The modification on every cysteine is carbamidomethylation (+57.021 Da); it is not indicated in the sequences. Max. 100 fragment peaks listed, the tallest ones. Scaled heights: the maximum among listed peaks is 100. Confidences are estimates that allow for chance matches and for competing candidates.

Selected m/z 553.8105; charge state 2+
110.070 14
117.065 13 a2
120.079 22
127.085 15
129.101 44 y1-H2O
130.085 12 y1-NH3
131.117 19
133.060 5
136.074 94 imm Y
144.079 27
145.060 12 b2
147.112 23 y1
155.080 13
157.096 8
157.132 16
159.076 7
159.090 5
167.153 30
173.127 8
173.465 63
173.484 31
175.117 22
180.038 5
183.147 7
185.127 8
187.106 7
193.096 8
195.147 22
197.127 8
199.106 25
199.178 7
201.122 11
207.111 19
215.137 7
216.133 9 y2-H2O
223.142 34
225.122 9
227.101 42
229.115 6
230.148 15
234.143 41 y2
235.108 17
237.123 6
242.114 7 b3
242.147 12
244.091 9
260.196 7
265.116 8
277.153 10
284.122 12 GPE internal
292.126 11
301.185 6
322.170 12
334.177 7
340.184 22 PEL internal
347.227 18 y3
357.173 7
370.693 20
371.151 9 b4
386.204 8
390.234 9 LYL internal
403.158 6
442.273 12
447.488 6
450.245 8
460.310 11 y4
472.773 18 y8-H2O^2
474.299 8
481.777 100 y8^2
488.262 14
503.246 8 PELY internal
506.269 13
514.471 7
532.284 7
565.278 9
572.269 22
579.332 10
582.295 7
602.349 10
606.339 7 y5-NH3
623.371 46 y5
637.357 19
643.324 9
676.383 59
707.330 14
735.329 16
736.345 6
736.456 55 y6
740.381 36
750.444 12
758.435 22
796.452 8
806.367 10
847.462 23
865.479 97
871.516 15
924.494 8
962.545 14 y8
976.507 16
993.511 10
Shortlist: {"SGPELYLLSK": "99%"}
Monoisotopic mass: 1105.6019 Da | Error: +4.1 ppm | Matched intensity: 33% | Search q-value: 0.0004 | Observed mass: 1105.606 Da

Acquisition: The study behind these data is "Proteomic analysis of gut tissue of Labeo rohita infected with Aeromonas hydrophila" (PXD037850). Source organism: Labeo rohita. Experimental condition: material: intestine tissue; treatment: vehicle (PBS injection); time: 48 hours post infection. Digestion of the proteins employed trypsin. How were the spectra acquired? On Orbitrap Fusion, using HCD.